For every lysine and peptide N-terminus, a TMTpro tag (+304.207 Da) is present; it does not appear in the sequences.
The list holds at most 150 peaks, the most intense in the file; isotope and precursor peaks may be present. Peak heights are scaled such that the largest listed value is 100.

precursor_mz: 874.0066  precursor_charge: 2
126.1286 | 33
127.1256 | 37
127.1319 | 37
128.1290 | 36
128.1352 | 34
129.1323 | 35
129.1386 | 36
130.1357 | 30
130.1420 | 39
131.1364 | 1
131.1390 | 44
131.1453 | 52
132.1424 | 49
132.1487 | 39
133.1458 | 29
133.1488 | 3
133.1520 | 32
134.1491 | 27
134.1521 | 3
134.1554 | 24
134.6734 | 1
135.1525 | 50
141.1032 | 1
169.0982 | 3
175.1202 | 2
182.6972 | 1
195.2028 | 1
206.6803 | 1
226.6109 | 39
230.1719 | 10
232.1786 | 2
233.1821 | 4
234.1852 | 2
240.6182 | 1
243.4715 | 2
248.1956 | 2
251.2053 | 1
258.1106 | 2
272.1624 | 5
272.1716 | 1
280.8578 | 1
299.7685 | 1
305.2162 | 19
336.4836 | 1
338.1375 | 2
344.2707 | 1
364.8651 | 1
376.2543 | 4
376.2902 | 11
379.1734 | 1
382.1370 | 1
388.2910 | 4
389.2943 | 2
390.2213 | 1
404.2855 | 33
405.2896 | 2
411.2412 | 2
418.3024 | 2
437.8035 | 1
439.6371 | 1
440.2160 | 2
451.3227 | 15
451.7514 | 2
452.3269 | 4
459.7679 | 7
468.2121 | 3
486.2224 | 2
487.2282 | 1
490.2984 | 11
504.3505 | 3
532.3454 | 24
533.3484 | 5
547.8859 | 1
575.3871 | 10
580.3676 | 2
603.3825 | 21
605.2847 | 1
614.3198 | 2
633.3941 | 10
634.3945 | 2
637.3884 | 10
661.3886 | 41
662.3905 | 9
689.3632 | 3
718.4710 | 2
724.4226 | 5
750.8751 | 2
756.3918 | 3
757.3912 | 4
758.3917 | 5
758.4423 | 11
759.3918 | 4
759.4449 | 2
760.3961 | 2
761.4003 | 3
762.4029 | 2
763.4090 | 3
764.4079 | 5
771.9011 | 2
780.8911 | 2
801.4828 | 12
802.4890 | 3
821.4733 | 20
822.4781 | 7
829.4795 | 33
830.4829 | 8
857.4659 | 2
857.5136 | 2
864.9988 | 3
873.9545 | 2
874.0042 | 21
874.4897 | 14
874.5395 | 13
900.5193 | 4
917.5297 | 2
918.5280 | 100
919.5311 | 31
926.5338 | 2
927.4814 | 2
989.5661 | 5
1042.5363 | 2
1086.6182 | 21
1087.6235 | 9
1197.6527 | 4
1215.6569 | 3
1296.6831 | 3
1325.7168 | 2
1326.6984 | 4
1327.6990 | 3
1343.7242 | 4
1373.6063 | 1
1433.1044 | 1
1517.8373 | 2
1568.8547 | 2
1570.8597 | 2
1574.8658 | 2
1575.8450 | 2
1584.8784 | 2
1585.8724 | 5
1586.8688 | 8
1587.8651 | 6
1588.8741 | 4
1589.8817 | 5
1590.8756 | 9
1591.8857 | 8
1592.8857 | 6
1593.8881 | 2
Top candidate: VQEPAPPSGEK
Probability correct: 0.99
Modifications: only the fixed ones
Matched intensity: 80%
From protein: Genetic suppressor element 1 (Gse1, Q3U3C9)
Residues: 961-971
Organism: Mus musculus
Explained peaks: 451.3227 = y1 | 580.3676 = y2 | 637.3884 = y3 | 724.4226 = y4 | 821.4733 = y5 | 411.2412 = y5^2 | 918.5280 = y6 | 459.7679 = y6^2 | 989.5661 = y7 | 1086.6182 = y8 | 1215.6569 = y9 | 1343.7242 = y10 | 404.2855 = b1 | 532.3454 = b2 | 661.3886 = b3 | 758.4423 = b4 | 829.4795 = b5 | 926.5338 = b6 | 1296.6831 = b10 | 900.5193 = y6-H2O | 1197.6527 = y9-H2O | 1325.7168 = y10-H2O | 1326.6984 = y10-NH3 | 376.2902 = a1 | 504.3505 = a2 | 633.3941 = a3 | 801.4828 = a5 | 864.9988 = precursor-H2O^2 | 874.0042 = precursor^2 | 141.1032 = internal PA-CO | 169.0982 = internal PA | 258.1106 = internal QE | 468.2121 = internal PPSGE | 305.2162 = whole tag | 126.1286 = reporter | 127.1256 = reporter | 127.1319 = reporter | 128.1290 = reporter | 128.1352 = reporter | 129.1323 = reporter | 129.1386 = reporter | 130.1357 = reporter | 130.1420 = reporter | 131.1364 = reporter | 131.1390 = reporter | 131.1453 = reporter | 132.1424 = reporter | 132.1487 = reporter | 133.1458 = reporter | 133.1488 = reporter | 133.1520 = reporter | 134.1491 = reporter | 134.1521 = reporter | 134.1554 = reporter | 135.1525 = reporter | 405.2896 = b1 M+1 | 452.3269 = y1 M+1 | 533.3484 = b2 M+1 | 634.3945 = a3 M+1 | 662.3905 = b3 M+1 | 759.4449 = b4 M+1 | 802.4890 = a5 M+1 | 822.4781 = y5 M+1 | 830.4829 = b5 M+1 | 919.5311 = y6 M+1 | 1087.6235 = y8 M+1 | 1327.6990 = y10-NH3 M+1

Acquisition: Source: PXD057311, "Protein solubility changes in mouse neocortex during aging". The sample material stems from Mus musculus. Sample details: run type: fraction series; material: neocortex; fraction: basic pH fraction 54. Proteolytic enzyme: trypsin. Mass spectrometer Orbitrap Exploris 480, fragmentation HCD.